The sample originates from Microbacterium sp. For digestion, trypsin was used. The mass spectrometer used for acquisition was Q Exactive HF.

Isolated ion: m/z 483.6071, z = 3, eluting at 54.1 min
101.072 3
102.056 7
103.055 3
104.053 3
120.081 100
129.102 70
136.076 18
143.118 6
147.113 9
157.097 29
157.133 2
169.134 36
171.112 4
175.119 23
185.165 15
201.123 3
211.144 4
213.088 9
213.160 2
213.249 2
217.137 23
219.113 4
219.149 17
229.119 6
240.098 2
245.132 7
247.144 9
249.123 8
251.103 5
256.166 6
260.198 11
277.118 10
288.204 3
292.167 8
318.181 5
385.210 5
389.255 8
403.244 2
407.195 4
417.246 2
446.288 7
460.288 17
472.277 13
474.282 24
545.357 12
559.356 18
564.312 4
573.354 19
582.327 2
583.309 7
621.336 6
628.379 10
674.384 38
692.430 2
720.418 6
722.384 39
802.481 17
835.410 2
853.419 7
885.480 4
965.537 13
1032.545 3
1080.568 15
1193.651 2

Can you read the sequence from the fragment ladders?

For precursor m/z 483.6071 and charge 3+: neutral mass 1447.799 Da.

y ions, from the C-terminus, starting at water plus a proton (19.018):
y1 175.119: +156.101 = R
y2 288.204: +113.085 = L/I
y3 389.255: +101.051 = T
y4 460.288: +71.033 = A
y5 559.356: +99.068 = V
y6 674.384: +115.028 = D
y7 802.481: +128.097 = K
y8 965.537: +163.056 = Y
y9 1080.568: +115.031 = D
y10 1193.651: +113.083 = L/I
Last y -> MH+ (whole peptide): 255.16 = a mass that would fit R + V

Here is the b series, read from the N-terminus and starting from a proton (1.007):
b? 157.097: +156.090 = a mass that would fit R, or G + V
b? 256.166: +99.069 = V

Reading, N- to C-terminus: [156.090 Da]VLDYKDVATLR (unresolved stretches are given as masses). Leu and Ile weigh the same, so both are written L.

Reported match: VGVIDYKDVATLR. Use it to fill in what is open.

156.090 = VG (calculated 156.090)
The peptide's calculated mass is 1447.803 Da.

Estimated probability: 99%
Interpreted peaks: 129.102 a2, 136.076 Y immonium, 157.097 b2, 175.119 y1, 256.166 b3, 288.204 y2, 385.210 internal-GVID, 389.255 y3, 407.195 internal-DYK, 460.288 y4, 559.356 y5, 674.384 y6, 802.481 y7, 965.537 y8, 1080.568 y9, 1193.651 y10